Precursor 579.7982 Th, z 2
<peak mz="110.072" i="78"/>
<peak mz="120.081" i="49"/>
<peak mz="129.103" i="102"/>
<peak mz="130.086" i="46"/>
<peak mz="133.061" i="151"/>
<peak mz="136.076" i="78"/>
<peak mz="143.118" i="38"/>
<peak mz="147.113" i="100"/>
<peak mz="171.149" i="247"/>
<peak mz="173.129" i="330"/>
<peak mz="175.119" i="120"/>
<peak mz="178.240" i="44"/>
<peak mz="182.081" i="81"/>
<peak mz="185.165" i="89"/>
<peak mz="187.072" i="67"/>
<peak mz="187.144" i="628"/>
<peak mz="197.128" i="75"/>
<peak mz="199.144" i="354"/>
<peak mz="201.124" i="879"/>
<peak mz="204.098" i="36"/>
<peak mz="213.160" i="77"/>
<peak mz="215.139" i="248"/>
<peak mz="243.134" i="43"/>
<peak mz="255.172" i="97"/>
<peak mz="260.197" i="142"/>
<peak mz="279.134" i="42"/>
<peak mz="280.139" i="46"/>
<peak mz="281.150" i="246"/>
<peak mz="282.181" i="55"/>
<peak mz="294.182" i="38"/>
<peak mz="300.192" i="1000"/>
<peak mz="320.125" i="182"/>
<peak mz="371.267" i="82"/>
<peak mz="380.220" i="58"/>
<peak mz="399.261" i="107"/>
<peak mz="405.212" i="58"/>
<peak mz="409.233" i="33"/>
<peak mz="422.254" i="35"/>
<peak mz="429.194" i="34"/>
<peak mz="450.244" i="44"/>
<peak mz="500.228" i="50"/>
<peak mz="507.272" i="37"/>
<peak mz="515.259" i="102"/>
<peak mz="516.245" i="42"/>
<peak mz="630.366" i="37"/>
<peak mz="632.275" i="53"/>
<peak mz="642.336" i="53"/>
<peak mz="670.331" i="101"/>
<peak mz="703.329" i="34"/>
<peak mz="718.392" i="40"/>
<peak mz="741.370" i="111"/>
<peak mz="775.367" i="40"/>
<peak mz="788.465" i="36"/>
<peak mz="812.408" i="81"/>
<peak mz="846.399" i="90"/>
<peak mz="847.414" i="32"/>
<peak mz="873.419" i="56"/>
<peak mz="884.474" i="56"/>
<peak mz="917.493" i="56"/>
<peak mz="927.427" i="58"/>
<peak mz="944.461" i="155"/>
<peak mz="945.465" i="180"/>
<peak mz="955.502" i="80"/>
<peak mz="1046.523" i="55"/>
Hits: {"TLAGIAHGYAAN": 0.99}
Mass error: -0.9 ppm
Bond coverage: 5 of 11
Protein match: Probable UbiX-like flavin prenyltransferase (Moth_0094, Q2RMA6)
Protein's organism: Moorella thermoacetica
Measured neutral mass: 1157.582 Da
Identified fragments: 110.072: H immonium, 133.061: y(1), 136.076: Y immonium, 187.072: y(2)-NH3, 187.144: a(2), 197.128: b(2)-H2O, 204.098: y(2), 215.139: b(2), 632.275: y(6), 873.419: y(9), 927.427: y(10)-NH3, 944.461: y(10), 945.465: y(10) M+1, 955.502: b(10)

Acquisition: Sample: Moorella thermoacetica ATCC 39073. Digest: trypsin. Acquisition details: instrument Orbitrap Fusion Lumos, fragmentation HCD.